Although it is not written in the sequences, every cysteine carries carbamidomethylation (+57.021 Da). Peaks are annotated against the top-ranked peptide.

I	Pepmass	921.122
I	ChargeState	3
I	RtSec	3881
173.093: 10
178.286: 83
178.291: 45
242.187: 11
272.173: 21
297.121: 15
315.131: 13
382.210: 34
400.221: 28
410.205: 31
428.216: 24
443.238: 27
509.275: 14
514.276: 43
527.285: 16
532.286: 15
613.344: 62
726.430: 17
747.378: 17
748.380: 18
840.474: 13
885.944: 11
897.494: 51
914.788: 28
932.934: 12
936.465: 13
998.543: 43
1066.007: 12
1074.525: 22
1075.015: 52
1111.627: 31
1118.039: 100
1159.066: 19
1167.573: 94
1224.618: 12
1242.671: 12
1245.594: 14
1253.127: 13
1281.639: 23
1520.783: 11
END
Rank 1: no peptide assigned
Observed mass: 2760.344 Da

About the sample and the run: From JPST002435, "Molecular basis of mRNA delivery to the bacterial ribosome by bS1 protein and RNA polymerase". The biological material was derived from Escherichia coli. Experimental condition: fraction: peptide SEC fraction 7. Digestion: trypsin. MS2 spectra: HCD, acquired on Orbitrap Fusion Lumos.